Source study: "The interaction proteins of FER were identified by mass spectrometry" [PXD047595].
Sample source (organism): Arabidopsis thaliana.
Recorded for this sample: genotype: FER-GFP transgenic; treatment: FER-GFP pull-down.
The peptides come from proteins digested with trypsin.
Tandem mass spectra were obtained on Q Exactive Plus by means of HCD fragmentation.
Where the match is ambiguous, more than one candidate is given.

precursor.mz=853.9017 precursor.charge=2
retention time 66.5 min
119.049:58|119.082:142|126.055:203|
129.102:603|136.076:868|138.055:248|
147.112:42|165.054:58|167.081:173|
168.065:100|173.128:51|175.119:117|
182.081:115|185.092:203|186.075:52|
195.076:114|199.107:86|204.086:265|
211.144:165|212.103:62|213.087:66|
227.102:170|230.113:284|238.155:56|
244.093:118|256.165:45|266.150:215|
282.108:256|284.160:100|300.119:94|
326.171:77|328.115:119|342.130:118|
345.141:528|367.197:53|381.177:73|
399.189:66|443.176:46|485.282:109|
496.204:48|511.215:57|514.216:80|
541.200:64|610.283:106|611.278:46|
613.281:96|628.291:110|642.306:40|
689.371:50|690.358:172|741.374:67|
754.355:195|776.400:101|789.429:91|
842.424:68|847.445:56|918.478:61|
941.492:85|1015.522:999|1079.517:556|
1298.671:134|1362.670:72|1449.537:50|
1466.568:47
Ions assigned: y9-CH4SO at 1015.522, imm(Y) at 136.076, y9 at 1079.517, b3 at 345.141, b2 at 230.113, internal DPS-H2O at 282.108, internal PSV-H2O at 266.150, y6 at 754.355, y6-CH4SO at 690.358, y12-CH4SO at 1298.671, b3-NH3 at 328.115, y1 at 175.119, b6 at 628.291, b6-H2O at 610.283, internal PSV at 284.160, internal DPS at 300.119, y7-CH4SO at 789.429, internal VPE at 326.171, y12 at 1362.670, internal DPSV at 399.189, b2-NH3 at 213.087, b2-H2O at 212.103, b5-H2O at 511.215
Candidates, best first: {"TQDPSVPEVPYM(+15.99)TAR": "55%"}
Neutral mass: 1705.789 Da